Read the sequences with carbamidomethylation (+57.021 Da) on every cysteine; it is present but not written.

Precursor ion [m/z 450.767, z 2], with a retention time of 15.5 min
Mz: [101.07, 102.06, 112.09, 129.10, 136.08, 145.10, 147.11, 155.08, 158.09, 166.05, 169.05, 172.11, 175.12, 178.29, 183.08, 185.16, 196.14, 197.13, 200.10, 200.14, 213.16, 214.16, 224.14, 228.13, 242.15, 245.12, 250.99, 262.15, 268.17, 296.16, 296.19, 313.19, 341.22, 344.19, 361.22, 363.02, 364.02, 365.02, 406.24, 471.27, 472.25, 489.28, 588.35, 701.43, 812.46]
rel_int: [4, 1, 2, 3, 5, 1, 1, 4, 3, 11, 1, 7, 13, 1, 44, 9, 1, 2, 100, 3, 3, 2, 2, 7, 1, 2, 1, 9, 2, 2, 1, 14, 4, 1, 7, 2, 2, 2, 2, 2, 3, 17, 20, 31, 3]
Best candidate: AQLVQVSR
Certainty: very strong
Also possible: -
Formula: C38H69N13O12 | Calculated mass: 899.5189 Da | Matched intensity: 87% | Bonds covered: 6 of 7 | Residues whose order the peaks leave open: A1-Q2
Identified fragments:
101.07	imm Q
112.09	imm R-NH3
158.09	y1-NH3
172.11	a2
175.12	y1
183.08	b2-NH3
185.16	int LV-CO
200.10	b2
200.14	int VQ-CO
213.16	int LV
214.16	int QL-CO
228.13	int VQ
242.15	int QL
245.12	y2-NH3
262.15	y2
296.16	b3-NH3
313.19	b3
341.22	int QLV
344.19	y3-NH3
361.22	y3
406.24	y7-H2O++
471.27	y4-H2O
472.25	y4-NH3
489.28	y4
588.35	y5
701.43	y6
812.46	y7-NH3

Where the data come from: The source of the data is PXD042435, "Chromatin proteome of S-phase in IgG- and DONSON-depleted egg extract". Sample: Xenopus laevis. Sample details: material: egg extract replicating chromatin; fraction: band 08. The protease here was trypsin. The experiment used Orbitrap Fusion Lumos as its mass spectrometer.